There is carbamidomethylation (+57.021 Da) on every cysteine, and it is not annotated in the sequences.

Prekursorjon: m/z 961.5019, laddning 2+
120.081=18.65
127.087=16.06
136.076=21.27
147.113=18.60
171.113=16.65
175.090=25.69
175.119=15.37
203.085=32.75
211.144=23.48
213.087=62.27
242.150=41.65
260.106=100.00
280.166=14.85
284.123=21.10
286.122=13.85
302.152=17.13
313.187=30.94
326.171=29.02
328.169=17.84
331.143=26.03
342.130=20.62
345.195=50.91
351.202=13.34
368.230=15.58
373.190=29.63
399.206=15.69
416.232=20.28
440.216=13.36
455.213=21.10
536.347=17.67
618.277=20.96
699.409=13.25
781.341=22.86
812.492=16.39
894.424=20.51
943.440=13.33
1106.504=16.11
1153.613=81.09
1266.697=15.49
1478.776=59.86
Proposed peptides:
- AMGLAPDLPEDLYYLIK, 99%
Mods: none
Elemental formula: C90H140N18O26S
Calculated monoisotopic mass: 1920.9907 Da
Precursor mass error: -0.7 ppm
Explained intensity: 75%
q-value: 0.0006
Stretches of unproven order: A1-M2, P6-D7, P9-D11, Y14-I16
Peak identities: {"147.113": "y1", "536.347": "y4", "699.409": "y5", "812.492": "y6", "1153.613": "y9", "1266.697": "y10", "1478.776": "y12", "203.085": "b2", "260.106": "b3", "373.190": "b4", "175.090": "a2", "345.195": "a4", "171.113": "internal GL", "211.144": "internal LP", "213.087": "internal PD", "242.150": "internal GLA", "284.123": "internal APD", "302.152": "internal MGL", "326.171": "internal PDL", "342.130": "internal PED", "440.216": "internal LYY", "455.213": "internal DLPE", "618.277": "internal PEDLY", "781.341": "internal PEDLYY", "136.076": "immonium Y"}

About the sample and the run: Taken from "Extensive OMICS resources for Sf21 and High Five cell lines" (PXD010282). The study covers Spodoptera frugiperda and Trichoplusia ni. Sample details: strain: Sf21; material: cells; extract: tryptic peptides, high pH reversed-phase prefractionated; method: MaxQuant Andromeda peak list, HCD FTMS. Peptides were produced with trypsin as the protease. Multiply charged fragments may be listed at their singly charged m/z, since the data were charge-deconvoluted.